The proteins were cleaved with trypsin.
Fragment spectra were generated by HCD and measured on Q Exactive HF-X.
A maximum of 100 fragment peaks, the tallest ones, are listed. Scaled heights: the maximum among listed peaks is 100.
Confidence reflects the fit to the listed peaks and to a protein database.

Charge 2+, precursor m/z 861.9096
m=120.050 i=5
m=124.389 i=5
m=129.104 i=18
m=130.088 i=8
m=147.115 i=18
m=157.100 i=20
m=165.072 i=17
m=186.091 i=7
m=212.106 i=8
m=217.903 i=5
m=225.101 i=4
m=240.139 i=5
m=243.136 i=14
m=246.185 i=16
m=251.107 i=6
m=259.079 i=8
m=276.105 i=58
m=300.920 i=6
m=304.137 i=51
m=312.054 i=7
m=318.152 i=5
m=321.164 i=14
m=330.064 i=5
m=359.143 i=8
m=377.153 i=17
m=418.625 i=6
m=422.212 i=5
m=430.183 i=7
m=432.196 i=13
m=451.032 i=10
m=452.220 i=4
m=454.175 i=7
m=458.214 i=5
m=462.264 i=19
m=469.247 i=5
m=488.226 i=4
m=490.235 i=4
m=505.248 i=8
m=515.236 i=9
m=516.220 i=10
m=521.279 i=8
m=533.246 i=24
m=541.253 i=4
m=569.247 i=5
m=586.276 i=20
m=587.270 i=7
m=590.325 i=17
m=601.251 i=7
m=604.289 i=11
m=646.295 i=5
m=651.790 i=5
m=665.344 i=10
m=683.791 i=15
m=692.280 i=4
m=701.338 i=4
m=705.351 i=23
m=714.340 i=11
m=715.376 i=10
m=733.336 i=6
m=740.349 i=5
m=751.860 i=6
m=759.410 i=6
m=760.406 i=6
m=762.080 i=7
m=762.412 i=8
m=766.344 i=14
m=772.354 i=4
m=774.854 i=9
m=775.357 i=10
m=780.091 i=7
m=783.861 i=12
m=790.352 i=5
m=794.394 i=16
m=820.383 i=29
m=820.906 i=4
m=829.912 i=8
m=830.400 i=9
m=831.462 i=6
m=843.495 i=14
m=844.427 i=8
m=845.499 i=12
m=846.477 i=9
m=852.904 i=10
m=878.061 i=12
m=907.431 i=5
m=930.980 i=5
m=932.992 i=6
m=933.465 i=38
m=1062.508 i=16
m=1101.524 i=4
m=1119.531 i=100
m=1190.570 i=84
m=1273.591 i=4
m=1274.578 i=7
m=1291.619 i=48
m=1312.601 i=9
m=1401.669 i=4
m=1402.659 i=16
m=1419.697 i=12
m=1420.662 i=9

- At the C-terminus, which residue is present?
  The residue is lysine (K).

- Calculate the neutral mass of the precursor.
  1721.805 Da; that is (m/z − 1.00728) times 2.

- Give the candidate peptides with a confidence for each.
  GVM(ox)QTAGELDDQSEVK (confidence 0.99)

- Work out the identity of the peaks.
  a_2: 129.104
y_1-NH3: 130.088
y_1: 147.115
b_2: 157.100
b_3-CH4SO: 240.139
int EL: 243.136
y_2: 246.185
int M(ox)Q: 276.105
b_3: 304.137
int M(ox)QT-H2O: 359.143
int M(ox)QT: 377.153
b_4: 432.196
y_4: 462.264
b_5-CH4SO: 469.247
a_5: 505.248
b_5-H2O: 515.236
b_5-NH3: 516.220
b_5: 533.246
b_6-H2O: 586.276
y_11-NH3²⁺: 587.270
y_5: 590.325
b_6: 604.289
y_13-H2O²⁺: 701.338
y_6: 705.351
y_14-CH4SO²⁺: 751.860
y_14-H2O²⁺: 774.854
y_14-H2O²⁺ iso1: 775.357
y_14²⁺: 783.861
b_8: 790.352
y_7: 820.383
p-CH4SO²⁺: 829.912
p-H2O²⁺: 852.904
y_8: 933.465
y_9: 1062.508
y_10-H2O: 1101.524
y_10: 1119.531
y_11: 1190.570
y_12: 1291.619
y_13-H2O: 1401.669
y_13-NH3: 1402.659